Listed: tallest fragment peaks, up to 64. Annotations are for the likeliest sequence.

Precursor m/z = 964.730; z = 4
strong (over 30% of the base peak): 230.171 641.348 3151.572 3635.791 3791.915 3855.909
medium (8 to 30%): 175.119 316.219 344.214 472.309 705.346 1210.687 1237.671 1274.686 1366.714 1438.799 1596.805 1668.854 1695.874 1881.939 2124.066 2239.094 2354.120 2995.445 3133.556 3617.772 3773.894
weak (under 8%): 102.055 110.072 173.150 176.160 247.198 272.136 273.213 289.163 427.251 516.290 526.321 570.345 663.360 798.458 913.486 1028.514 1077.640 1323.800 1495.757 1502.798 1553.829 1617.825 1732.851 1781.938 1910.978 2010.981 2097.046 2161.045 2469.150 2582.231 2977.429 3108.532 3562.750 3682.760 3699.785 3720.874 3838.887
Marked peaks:
y1+	175.119
y2+	289.163
y5+	516.290
y6+	663.360
y8+	1077.640
y9+	1237.671
y10+	1366.714
y11+	1495.757
y12+	1596.805
y13+	1695.874
y15+	1881.939
y16+	2010.981
y17+	2124.066
y18+	2239.094
y19+	2354.120
y20+	2469.150
y21+	2582.231
y24+	3151.572
b1+	344.214
b4+	705.346
b7+	1274.686
b9+	1502.798
b10+	1617.825
b11+	1732.851
b15+	2161.045
y2-NH3+	272.136
y24-H2O+	3133.556
b2-CH4SO+	427.251
b3-CH4SO+	526.321
b4-CH4SO+	641.348
b7-CH4SO+	1210.687
b9-CH4SO+	1438.799
b10-CH4SO+	1553.829
b11-CH4SO+	1668.854
b12-CH4SO+	1781.938
b13-CH4SO+	1910.978
b15-CH4SO+	2097.046
a1+	316.219
prec+	3855.909
int. DPK[TMT6plex]	570.345
int. PK[TMT6plex]DID	798.458
int. PK[TMT6plex]DIDD	913.486
imm(E)	102.055
intact tag	230.171
Best hit: [TMT6plex]-NM[Oxidation]VDPK[TMT6plex]DIDDDLEGEVTEEC[Carbamidomethyl]GK[TMT6plex]FGAVNR
Certainty: very high, 99%
Mods: a TMT 6/10/11-plex tag on the N-terminus, oxidation on M2, a TMT 6/10/11-plex tag on K6, carbamidomethylation on C20 and a TMT 6/10/11-plex tag on K22 | Theoretical neutral mass: 3854.8911 Da | Bonds covered: 19 of 27 | Protein match: Poly(U)-binding-splicing factor PUF60 (PUF60, Q9UHX1) | Organism: Homo sapiens | Neutral mass: 3854.891 Da

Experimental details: Sample: Homo sapiens. Sample details: strain: iPSC line with NKX2-1 GFP and SFTPC tdTomato reporters; material: iPSC-derived alveolar epithelial type 2 cells; genotype: doxycycline-inducible KRAS G12D in AAVS1; extract: whole proteome; tmt mix: doxycycline vs vehicle. The peptides result from digestion with trypsin. Instrument | Q Exactive HF-X. Charge deconvolution was applied to those fragments whose charge was readable.